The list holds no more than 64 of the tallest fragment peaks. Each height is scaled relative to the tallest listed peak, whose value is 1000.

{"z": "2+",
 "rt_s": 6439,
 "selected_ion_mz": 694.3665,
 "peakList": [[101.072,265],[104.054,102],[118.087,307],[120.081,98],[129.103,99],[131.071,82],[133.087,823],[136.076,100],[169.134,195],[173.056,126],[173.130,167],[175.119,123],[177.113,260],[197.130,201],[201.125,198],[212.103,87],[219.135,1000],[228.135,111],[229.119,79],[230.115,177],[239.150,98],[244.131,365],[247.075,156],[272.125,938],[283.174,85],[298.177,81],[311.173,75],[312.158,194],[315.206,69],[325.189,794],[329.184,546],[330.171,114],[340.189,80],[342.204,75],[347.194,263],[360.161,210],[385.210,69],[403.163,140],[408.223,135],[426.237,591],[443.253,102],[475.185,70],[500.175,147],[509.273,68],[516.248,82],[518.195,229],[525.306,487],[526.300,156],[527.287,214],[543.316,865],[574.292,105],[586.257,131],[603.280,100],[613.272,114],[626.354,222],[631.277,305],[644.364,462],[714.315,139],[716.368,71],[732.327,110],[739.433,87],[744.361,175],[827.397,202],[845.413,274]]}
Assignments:
118.087  y1 +V
219.135  y2 +T
347.194  y3 +Q
543.316  y5 +PV
644.364  y6 +T
173.056  b2 +DG
272.125  b3 +V
403.163  b4 +M
518.195  b5 +D
631.277  b6 +L
744.361  b7 +L
845.413  b8 +T
201.125  y2-H2O
329.184  y3-H2O
330.171  y3-NH3
525.306  y5-H2O
626.354  y6-H2O
739.433  y7-H2O
613.272  b6-H2O
827.397  b8-H2O
244.131  a3
603.280  a6
716.368  a7
169.134  PV-CO internal
197.130  PV internal
212.103  QT-H2O internal
228.135  VQ internal
229.119  DL internal
230.115  QT internal
247.075  MD internal
298.177  TPV internal
325.189  PVQ internal
342.204  DLL internal
360.161  MDL internal
426.237  TPVQ internal
443.253  DLLT internal
101.072  immonium Q
104.054  immonium M
Putative IDs: {"DGVMDLLTPVQTV": "firm, 99%"}
Mods: none | Formula: C60H102N14O21S | Calculated mass: 1386.7065 Da | Mass error: +8.6 ppm | Matched intensity: 74% | Bonds covered: 10 of 12 | Protein match: Probable proline--tRNA ligase, mitochondrial (PARS2, Q7L3T8) | Measured neutral mass: 1386.718 Da | Order not fixed by the main ion series: D1-G2, P9-V10

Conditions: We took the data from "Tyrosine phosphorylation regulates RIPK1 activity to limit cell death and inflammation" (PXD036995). Species: Homo sapiens. Sample details: strain: HEK293T; material: cells; genotype: overexpression of Flag-tagged human RIPK1; treatment: anti-Flag pull-down of Flag-RIPK1; extract: anti-Flag immunoprecipitate, in-gel tryptic digest. Proteins were cut into peptides with trypsin. Acquisition: HCD on Orbitrap Fusion.